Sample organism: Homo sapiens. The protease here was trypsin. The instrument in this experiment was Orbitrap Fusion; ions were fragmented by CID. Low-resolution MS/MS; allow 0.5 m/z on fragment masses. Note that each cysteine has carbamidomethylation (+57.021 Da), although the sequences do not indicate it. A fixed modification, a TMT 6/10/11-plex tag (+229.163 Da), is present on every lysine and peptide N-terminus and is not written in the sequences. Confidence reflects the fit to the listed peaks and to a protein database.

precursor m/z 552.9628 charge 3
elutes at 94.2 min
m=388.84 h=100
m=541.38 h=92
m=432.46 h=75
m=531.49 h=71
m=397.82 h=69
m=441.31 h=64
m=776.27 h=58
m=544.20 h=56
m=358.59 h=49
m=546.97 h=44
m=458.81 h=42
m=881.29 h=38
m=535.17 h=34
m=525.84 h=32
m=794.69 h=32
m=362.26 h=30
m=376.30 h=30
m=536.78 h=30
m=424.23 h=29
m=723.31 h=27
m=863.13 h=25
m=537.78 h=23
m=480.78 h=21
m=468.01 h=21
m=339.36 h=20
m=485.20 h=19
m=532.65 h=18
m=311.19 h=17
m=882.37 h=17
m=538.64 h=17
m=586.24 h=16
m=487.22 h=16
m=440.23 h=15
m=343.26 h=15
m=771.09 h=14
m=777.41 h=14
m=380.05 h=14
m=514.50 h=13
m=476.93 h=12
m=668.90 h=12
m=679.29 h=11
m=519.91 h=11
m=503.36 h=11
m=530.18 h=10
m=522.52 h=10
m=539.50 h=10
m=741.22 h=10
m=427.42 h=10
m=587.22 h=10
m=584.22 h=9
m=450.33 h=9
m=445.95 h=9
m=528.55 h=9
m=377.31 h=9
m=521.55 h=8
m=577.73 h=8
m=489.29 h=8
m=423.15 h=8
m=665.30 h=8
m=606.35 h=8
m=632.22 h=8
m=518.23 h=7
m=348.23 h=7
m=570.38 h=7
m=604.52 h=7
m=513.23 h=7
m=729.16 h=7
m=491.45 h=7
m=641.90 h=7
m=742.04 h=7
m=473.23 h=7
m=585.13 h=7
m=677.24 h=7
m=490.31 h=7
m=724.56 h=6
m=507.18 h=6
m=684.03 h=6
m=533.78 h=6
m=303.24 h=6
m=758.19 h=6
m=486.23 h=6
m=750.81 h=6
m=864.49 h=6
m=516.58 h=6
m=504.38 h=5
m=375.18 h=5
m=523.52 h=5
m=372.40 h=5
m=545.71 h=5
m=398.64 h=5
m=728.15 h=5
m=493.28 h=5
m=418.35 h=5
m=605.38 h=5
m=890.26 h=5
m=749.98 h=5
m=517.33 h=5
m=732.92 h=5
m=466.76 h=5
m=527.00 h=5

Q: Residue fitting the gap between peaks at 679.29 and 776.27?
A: The gap equals 96.98 and corresponds to proline (P), which has a residue mass of 97.05.

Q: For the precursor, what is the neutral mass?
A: Subtract 1.00728 from the m/z and multiply the result by 3: 1655.867 Da.

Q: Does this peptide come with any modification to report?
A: Yes, modified as follows: oxidation on M10.

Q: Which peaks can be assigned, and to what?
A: 679.29 (y5), 776.27 (y6 +P), 388.84 (y6²⁺), 432.46 (y7²⁺ +S), 468.01 (y8²⁺ +A), 343.26 (b1 +L), 440.23 (b2 +P), 723.31 (b4 +PW), 881.29 (b6 +AS), 441.31 (b6²⁺), 668.90 (b10-H2O²⁺), 546.97 (p-H2O³⁺), 777.41 (y6 isotope), 882.37 (b6 isotope)

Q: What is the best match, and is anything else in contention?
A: LPPWASPQTM[Oxidation]QR
Assignment confidence: 99%

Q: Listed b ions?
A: b1, b2, b4 and b6.

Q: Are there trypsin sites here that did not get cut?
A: No.

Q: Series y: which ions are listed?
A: y5, y6, y7 and y8.

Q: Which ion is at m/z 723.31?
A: Identity of m/z 723.31: b4 - the first 4 residues (LPPW), charge 1+.